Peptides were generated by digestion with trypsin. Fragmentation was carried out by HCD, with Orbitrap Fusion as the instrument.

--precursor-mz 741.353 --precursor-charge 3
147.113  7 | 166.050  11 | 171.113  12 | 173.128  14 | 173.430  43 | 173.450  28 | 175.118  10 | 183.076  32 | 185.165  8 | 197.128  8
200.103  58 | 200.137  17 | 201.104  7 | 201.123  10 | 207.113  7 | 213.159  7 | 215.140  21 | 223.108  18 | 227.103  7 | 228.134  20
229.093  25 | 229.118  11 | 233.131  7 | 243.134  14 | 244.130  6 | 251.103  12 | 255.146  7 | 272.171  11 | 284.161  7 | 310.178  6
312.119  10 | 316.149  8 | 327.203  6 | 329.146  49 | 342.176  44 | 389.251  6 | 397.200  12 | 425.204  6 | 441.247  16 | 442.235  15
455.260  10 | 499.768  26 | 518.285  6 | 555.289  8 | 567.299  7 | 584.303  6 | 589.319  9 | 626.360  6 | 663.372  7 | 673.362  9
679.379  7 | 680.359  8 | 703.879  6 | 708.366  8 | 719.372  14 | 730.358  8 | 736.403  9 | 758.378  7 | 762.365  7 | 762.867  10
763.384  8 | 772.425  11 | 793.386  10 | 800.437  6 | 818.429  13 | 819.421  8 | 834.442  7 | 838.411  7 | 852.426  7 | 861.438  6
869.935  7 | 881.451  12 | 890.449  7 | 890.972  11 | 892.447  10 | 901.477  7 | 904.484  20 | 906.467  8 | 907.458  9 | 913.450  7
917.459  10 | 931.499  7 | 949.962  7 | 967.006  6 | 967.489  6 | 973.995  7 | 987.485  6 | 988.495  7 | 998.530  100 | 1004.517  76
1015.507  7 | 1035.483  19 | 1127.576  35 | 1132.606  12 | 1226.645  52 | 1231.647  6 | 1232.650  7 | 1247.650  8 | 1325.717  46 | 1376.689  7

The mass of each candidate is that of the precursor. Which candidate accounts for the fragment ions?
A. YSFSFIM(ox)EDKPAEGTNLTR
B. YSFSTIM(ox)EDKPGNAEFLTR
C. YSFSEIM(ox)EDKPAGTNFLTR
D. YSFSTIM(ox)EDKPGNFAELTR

YSFSTIM(ox)EDKPGNFAELTR, choice D. A count of matched b and y ions gives 4 for A, 10 for B, 3 for C and 12 for D.

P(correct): 0.99
Explained peaks: y1+ +R = 175.118 | y3+ +LT = 389.251 | y4+ +E = 518.285 | y5+ +A = 589.319 | y6+ +F = 736.403 | y8+ +GN = 907.458 | y9+ +P = 1004.517 | y10+ +K = 1132.606 | y11+ +D = 1247.650 | y12+ +E = 1376.689 | y13++ +M(ox) = 762.365 | b2+ +YS = 251.103 | y6-NH3+ = 719.372 | y8-NH3+ = 890.449 | y9-NH3+ = 987.485 | y13-CH4SO++ = 730.358 | a2+ = 223.108 | y13++ iso1 = 762.867 | y9-NH3+ iso1 = 988.495